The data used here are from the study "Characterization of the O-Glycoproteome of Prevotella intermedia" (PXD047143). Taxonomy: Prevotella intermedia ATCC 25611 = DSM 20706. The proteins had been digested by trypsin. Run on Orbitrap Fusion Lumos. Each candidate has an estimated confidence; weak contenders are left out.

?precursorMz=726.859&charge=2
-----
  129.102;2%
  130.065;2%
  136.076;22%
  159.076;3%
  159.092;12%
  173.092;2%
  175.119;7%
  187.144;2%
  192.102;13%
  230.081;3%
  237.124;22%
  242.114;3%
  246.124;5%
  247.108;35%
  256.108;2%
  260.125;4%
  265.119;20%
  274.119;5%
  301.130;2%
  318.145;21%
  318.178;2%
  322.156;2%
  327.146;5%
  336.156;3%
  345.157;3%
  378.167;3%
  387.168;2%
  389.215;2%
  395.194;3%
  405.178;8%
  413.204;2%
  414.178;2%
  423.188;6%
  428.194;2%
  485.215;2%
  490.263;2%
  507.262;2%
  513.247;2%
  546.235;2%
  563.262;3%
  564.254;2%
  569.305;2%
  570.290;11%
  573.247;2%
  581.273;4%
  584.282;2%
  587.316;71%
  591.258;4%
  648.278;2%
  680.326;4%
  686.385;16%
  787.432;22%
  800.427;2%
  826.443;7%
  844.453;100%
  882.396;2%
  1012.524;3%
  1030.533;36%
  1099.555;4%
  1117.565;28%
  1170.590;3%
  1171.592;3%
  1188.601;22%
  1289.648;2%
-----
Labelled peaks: y1 +R at 175.119; y2 +E[Methyl] at 318.178; y3 +A at 389.215; y4 +T at 490.263; y5 +P at 587.316; y6 +V at 686.385; y7 +T at 787.432; y8 +G at 844.453; y9 +W at 1030.533; y10 +S at 1117.565; y11 +A at 1188.601; y12 +T at 1289.648; b2 +YT at 265.119; b3 +A at 336.156; b4 +S at 423.188; y5-18 at 569.305; y5-17 at 570.290; y8-18 at 826.443; y9-18 at 1012.524; y9-17(2+) at 507.262; y10-18 at 1099.555; y11-18 at 1170.590; b2-18 at 247.108; b3-18 at 318.145; b4-18 at 405.178; b5-18 at 591.258; b6-18 at 648.278; a2 at 237.124; a4 at 395.194; internal-AS at 159.076; internal-TA at 173.092; internal-TAS-18 at 242.114; internal-SW-28 at 246.124; internal-SW-18 at 256.108; internal-TAS at 260.125; internal-SW at 274.119; internal-ASW-18 at 327.146; internal-ASW at 345.157; internal-PTAE[Methyl] at 413.204; immonium Y at 136.076; immonium W at 159.092; y11-18 isotope at 1171.592
Possible sequences:
  YTASWGTVPTAE[Methyl]R (0.90)
PTMs: methylation on E12 | Bonds covered: 12 of 12 | Protein: Uncharacterized protein (CTM46_00960, A0A2D3LHS0) | Residues: 353-365 | Taxon: Prevotella intermedia | Residues the ladder does not order: none